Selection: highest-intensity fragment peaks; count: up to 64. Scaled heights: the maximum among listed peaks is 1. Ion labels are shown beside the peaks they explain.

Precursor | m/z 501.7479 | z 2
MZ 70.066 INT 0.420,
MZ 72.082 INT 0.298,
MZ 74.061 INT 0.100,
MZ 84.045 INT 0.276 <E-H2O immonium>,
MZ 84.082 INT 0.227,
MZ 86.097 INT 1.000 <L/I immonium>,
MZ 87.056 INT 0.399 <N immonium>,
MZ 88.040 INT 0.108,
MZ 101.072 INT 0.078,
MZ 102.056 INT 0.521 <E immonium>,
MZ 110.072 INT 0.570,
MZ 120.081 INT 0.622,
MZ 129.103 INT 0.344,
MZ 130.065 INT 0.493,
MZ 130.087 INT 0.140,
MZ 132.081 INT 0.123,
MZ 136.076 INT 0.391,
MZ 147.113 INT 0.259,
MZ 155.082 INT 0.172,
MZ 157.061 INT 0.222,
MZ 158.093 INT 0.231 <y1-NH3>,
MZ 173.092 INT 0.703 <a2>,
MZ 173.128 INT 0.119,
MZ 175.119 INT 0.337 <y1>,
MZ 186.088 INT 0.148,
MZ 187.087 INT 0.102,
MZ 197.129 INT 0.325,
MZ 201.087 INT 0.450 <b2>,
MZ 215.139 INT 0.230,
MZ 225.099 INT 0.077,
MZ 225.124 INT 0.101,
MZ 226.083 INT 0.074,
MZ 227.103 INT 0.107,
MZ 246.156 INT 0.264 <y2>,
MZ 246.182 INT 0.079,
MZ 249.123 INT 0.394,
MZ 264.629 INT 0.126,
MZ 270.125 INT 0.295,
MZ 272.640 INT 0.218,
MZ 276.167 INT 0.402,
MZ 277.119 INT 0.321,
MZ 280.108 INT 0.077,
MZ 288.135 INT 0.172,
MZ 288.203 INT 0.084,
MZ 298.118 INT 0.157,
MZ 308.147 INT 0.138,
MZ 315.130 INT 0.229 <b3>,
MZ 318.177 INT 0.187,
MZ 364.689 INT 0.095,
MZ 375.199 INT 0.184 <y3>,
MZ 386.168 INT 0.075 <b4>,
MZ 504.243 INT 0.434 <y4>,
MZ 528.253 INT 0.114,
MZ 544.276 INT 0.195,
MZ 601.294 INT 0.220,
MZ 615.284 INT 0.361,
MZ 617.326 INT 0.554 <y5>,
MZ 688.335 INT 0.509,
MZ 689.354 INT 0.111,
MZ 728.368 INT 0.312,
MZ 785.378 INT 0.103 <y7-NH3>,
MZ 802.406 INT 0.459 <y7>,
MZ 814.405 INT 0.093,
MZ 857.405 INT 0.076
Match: AENALEEAR
Match confidence: high, 99%
PTMs: none
Mass error: +3.4 ppm
Explained intensity: 37%
Cleavages seen: 7 of 8
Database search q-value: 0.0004
Order taken from the database: A1-E2

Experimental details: The proteins had been digested by trypsin. Spectra were acquired by HCD fragmentation.